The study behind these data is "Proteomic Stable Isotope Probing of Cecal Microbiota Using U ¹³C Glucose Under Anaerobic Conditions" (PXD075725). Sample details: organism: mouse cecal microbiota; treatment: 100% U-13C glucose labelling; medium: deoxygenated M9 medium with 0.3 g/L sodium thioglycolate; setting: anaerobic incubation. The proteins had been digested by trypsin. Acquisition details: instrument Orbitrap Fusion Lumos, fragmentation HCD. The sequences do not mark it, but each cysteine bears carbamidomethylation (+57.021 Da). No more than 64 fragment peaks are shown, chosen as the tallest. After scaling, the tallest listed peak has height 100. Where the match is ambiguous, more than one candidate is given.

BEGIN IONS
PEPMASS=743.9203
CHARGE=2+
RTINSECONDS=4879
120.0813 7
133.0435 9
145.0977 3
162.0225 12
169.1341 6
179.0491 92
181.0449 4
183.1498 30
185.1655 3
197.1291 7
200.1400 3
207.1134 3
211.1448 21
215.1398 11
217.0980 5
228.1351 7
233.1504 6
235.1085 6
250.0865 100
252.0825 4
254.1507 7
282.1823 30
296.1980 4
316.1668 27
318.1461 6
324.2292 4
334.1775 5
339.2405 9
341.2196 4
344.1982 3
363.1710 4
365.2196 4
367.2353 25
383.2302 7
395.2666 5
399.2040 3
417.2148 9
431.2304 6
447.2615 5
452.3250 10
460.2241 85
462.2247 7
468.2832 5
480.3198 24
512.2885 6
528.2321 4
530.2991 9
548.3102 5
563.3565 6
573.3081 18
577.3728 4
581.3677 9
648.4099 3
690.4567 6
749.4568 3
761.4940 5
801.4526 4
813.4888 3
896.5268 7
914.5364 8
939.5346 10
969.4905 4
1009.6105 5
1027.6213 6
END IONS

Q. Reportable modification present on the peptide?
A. No reportable modification.

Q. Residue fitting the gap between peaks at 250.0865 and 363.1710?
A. Gap 113.0845: leucine or isoleucine (L/I), residue mass 113.0841.

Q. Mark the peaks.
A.
| m/z | ion |
|---|---|
| 179.05 | y1 +C |
| 250.09 | y2 +A |
| 363.17 | y3 +I |
| 460.22 | y4 +P |
| 573.31 | y5 +L |
| 939.53 | y9 |
| 235.11 | b2 +FS |
| 334.18 | b3 +V |
| 447.26 | b4 +L |
| 548.31 | b5 +T |
| 801.45 | b8 +PVG |
| 914.54 | b9 +L |
| 1027.62 | b10 +L |
| 217.10 | b2-H2O |
| 316.17 | b3-H2O |
| 530.30 | b5-H2O |
| 896.53 | b9-H2O |
| 1009.61 | b10-H2O |
| 207.11 | a2 |
| 169.13 | PV-CO internal |
| 183.15 | LP-CO internal |
| 197.13 | PV internal |
| 211.14 | LP internal |
| 215.14 | LT internal |
| 254.15 | PVG internal |
| 282.18 | PIA internal |
| 324.23 | LLP internal |
| 367.24 | PVGL internal |
| 395.27 | LPIA internal |
| 480.32 | PVGLL internal |
| 577.37 | PVGLLP internal |
| 120.08 | immonium F |
| 133.04 | immonium C(cam) |

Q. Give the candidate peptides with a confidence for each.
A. FSVLTPVGLLPIAC (0.99)

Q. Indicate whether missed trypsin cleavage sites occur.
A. No missed cleavages.

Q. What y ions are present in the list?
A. y1, y2, y3, y4, y5 and y9.

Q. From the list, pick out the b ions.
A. b2, b3, b4, b5, b8, b9 and b10.